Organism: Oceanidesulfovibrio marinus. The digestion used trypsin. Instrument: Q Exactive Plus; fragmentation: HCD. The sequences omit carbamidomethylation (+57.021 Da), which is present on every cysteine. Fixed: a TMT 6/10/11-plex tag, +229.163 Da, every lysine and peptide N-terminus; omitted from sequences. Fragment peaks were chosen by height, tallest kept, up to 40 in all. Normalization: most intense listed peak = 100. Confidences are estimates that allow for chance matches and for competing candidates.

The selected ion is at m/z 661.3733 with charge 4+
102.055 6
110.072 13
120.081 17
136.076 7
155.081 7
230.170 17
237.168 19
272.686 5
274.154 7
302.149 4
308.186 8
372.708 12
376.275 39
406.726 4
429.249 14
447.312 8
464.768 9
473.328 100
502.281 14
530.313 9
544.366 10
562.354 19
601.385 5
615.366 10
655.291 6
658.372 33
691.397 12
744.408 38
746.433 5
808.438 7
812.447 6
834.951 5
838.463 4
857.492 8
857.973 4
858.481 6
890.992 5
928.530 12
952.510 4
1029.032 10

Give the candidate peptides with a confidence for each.
1. GNTIELAVGYSHPVLM(ox)ELPK: 99%

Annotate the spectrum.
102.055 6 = immonium E
110.072 13 = immonium H
120.081 17 = unknown
136.076 7 = immonium Y
155.081 7 = unknown
230.170 17 = whole tag
237.168 19 = y(2)++
272.686 5 = unknown
274.154 7 = unknown
302.149 4 = unknown
308.186 8 = unknown
372.708 12 = unknown
376.275 39 = y(1)+
406.726 4 = unknown
429.249 14 = unknown
447.312 8 = unknown
464.768 9 = unknown
473.328 100 = y(2)+
502.281 14 = b(3)+
530.313 9 = unknown
544.366 10 = unknown
562.354 19 = unknown
601.385 5 = unknown
615.366 10 = b(4)+
655.291 6 = unknown
658.372 33 = unknown
691.397 12 = unknown
744.408 38 = b(5)+
746.433 5 = unknown
808.438 7 = y(12)++
812.447 6 = unknown
834.951 5 = unknown
838.463 4 = unknown
857.492 8 = b(6)+
857.973 4 = y(13)++
858.481 6 = y(13)++ iso1
890.992 5 = b(15)++
928.530 12 = b(7)+
952.510 4 = unknown
1029.032 10 = b(17)++
Probably co-isolated: GGSVQPGFANFEWK (3+), giving b(4)+ 530.313, y(2)+ 562.354, b(5)+ 658.372, y(3)+ 691.397, b(7)+ 812.447, y(4)+ 838.463, y(5)+ 952.510